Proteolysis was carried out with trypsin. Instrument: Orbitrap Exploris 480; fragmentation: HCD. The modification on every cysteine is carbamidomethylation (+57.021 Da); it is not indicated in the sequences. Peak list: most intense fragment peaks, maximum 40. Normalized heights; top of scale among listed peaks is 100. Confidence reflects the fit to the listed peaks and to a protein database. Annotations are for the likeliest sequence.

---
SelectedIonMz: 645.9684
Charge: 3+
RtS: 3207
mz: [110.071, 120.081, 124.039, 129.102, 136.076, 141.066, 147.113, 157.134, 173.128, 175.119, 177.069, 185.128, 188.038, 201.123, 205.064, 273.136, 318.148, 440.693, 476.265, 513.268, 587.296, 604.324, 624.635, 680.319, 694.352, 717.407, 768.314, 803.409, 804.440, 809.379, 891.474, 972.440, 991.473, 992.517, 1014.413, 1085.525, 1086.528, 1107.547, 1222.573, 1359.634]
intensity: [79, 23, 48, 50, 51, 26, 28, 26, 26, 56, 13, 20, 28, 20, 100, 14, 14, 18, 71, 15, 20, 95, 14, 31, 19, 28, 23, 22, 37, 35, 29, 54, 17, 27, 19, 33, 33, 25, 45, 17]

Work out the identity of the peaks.
y1 +R at 175.119, y4 +GMI at 476.265, y5 +Q at 604.324, y6 +I at 717.407, y7 +S at 804.440, y8 +S at 891.474, y9 +T at 992.517, y10 +D at 1107.547, y11 +D at 1222.573, y12 +H at 1359.634, y12 2+ at 680.319, b2 +M[+15.9949]G at 205.064, y5-NH3 at 587.296, b2-CH4SO at 141.066, b6-CH4SO at 513.268, a2 at 177.069, p-CH4SO 3+ at 624.635, internal SI-CO at 173.128, internal SI at 201.123, imm. H at 110.071

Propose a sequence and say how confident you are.
M[+15.9949]GSSVVHDDTSSIQGMIR (firm)

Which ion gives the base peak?
m/z 205.064 is identified as b2, representing the first 2 residues (MG), charge 1+.

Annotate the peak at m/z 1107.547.
Assignment for m/z 1107.547: y10, i.e. the last 10 residues (DTSSIQGMIR), charge 1+.

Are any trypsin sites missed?
The peptide contains none.